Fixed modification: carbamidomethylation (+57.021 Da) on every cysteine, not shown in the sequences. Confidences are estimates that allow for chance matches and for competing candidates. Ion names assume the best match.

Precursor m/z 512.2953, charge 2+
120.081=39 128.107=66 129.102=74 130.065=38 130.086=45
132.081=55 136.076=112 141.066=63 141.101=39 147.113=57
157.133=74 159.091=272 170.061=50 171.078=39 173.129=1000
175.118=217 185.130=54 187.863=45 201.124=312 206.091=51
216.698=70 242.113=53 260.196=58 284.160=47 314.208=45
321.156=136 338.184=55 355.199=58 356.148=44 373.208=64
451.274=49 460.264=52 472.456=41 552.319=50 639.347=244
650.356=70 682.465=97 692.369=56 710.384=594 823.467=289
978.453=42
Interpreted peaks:
y1 +R 175.118
y2 +Y 338.184
y4 +TL 552.319
y5 +S 639.347
y6 +A 710.384
y7 +I 823.467
b2 +SL 201.124
b3 +I 314.208
y2-17 321.156
y6-18 692.369
y8-17^2+ 460.264
a2 173.129
int. IA-28 157.133
int. IA 185.130
int. IAST 373.208
immonium Y 136.076
Proposed peptides: {"SLIASTLYR": 0.99}
Modifications: none | Mass error: +0.0 ppm | Matched intensity: 68% | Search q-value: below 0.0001 | Protein: Uridine kinase (udk, B4ESY8) | Location: 22-30 | Organism: Proteus mirabilis | Observed mass: 1022.576 Da

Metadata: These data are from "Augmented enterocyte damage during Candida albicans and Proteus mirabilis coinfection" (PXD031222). Species listed for the study: Candida albicans and Proteus mirabilis HI4320. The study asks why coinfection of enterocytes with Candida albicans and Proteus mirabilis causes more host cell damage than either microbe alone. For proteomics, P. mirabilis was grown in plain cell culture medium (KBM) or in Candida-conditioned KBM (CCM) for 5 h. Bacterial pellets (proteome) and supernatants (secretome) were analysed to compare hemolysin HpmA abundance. Sample details: strain: HI4320; medium: KBM cell culture medium; treatment: none (unconditioned medium); time: 5 h. Digestion of the proteins employed trypsin. The instrument was Q Exactive HF.